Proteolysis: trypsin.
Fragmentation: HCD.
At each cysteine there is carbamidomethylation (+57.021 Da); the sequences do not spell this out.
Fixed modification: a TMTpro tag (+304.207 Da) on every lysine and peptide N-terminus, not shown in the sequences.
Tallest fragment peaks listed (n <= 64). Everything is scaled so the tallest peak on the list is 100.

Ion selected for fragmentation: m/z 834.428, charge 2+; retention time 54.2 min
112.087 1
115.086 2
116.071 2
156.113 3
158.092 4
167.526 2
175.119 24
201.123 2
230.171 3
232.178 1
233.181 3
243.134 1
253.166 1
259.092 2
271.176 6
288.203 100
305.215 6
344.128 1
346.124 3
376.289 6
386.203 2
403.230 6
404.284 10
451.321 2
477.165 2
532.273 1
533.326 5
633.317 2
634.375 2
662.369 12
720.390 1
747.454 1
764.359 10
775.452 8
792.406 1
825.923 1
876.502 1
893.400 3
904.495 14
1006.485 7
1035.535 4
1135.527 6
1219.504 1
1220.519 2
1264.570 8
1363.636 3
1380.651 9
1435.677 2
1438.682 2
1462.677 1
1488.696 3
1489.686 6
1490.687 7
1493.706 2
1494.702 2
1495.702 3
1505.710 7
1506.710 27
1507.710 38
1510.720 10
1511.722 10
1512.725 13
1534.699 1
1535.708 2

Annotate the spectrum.
175.12: y1, 288.20: y2, 403.23: y3, 532.27: y4, 633.32: y5, 764.36: y6, 893.40: y7, 1006.49: y8, 1135.53: y9, 1264.57: y10, 404.28: b1, 533.33: b2, 662.37: b3, 775.45: b4, 904.50: b5, 1035.54: b6, 1380.65: b9, 158.09: y1-17, 271.18: y2-17, 386.20: y3-17, 376.29: a1, 634.38: a3, 747.45: a4, 876.50: a5, 243.13: int(EL), 259.09: int(EE), 346.12: int(TED), 477.17: int(MTED), 112.09: imm R-17, 305.22: whole tag

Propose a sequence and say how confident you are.
VEELEMTEDIR [firm]

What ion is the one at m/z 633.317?
m/z 633.317 is assigned as y5, that is, the last 5 residues (TEDIR), charge 1+.